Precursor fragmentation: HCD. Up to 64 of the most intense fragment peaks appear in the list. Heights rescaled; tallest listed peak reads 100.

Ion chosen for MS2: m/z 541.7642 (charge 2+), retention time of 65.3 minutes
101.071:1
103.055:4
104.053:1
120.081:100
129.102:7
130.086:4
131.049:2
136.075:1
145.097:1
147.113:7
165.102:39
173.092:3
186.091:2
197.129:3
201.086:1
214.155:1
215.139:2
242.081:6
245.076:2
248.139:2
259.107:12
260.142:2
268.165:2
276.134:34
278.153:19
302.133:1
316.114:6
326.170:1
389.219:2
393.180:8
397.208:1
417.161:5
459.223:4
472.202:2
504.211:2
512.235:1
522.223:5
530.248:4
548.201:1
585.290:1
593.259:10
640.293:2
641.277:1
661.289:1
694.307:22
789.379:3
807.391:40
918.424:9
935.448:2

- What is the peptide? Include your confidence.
  FQLTAEDMK [99%]

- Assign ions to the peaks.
  120.081: F immonium, 807.391: y7, 276.134: b2, 694.307: y6, 278.153: y2, 259.107: b2-NH3, 593.259: y5, 918.424: y8-NH3, 393.180: y3, 147.113: y1, 129.102: y1-H2O, 316.114: int(AED), 522.223: y4, 417.161: int(TAED), 459.223: y8-H2O(2+), 130.086: y1-NH3, 197.129: int(LT-H2O), 173.092: int(TA), 789.379: y7-H2O, 248.139: a2, 389.219: b3, 215.139: int(LT), 935.448: y8, 504.211: y4-H2O, 260.142: y2-H2O, 245.076: int(ED), 201.086: int(AE), 104.053: M immonium, 145.097: int(TA-CO), 302.133: int(TAE), 101.071: Q immonium

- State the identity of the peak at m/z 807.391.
  m/z 807.391 is identified as y7, representing the last 7 residues (LTAEDMK), charge 1+.

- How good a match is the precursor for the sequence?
  Error +2.3 ppm vs. calculated m/z 541.7630.

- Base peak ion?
  The identity of the m/z 120.081 peak is F immonium: the immonium ion of phenylalanine.